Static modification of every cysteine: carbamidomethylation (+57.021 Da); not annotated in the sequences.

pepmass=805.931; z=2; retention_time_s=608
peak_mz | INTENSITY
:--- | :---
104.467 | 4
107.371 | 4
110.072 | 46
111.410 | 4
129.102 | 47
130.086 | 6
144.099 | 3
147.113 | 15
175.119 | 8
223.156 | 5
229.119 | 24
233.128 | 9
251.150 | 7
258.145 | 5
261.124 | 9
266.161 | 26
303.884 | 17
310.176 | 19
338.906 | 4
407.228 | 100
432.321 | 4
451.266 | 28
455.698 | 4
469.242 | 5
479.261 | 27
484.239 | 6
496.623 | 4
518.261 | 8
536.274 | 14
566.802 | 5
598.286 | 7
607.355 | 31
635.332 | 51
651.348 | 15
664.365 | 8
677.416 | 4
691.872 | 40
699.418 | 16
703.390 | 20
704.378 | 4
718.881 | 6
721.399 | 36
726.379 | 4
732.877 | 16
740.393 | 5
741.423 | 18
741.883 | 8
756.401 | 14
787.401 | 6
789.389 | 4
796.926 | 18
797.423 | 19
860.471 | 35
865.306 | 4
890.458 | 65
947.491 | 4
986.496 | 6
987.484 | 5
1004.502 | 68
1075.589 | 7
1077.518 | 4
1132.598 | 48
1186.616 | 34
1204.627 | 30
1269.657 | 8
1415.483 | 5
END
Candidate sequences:
  VELHKNPEKEPYK | 0.99
Molecular formula: C73H115N19O22
Calculated monoisotopic mass: 1609.8464 Da
Matched intensity: 84%
Cleavages seen: 11 of 12
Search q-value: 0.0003
Protein: KIF-binding protein (KIFBP, Q96EK5)
Location: 22-34
Precursor neutral mass: 1609.847 Da
Ion assignments: Imm-H = 110.072, y1-H2O = 129.102, y1-NH3 = 130.086, y1 = 147.113, LH-CO internal = 223.156, b2 = 229.119, PY-CO internal = 233.128, LH internal = 251.150, EK internal = 258.145, PY internal = 261.124, HK internal = 266.161, y2 = 310.176, y3 = 407.228, a4 = 451.266, KNPE internal = 469.242, b4 = 479.261, PEKE internal = 484.239, y4-H2O = 518.261, y4 = 536.274, y9++ = 566.802, b5 = 607.355, y10++ = 635.332, b11++ = 651.348, y5 = 664.365, y11++ = 691.872, b6-H2O = 703.390, b6-NH3 = 704.378, b6 = 721.399, b12++ = 732.877, y12++ = 756.401, p-H2O++ = 796.926, p-NH3++ = 797.423, y7 = 890.458, b8 = 947.491, y8-H2O = 986.496, y8-NH3 = 987.484, y8 = 1004.502, b9 = 1075.589, y9 = 1132.598, b10-H2O = 1186.616, b10 = 1204.627, y10 = 1269.657

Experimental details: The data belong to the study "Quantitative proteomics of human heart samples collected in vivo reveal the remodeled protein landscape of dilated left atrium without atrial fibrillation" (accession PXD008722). Biological source: Homo sapiens. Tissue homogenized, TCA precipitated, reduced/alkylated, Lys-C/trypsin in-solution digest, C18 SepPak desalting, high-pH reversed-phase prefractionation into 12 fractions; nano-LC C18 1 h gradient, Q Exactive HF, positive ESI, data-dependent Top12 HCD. The sample: material: right atrium biopsy; clinical group: mitral valve regurgitation; fraction: 7. Proteins were cut into peptides with trypsin. Note that fragmentation was by HCD.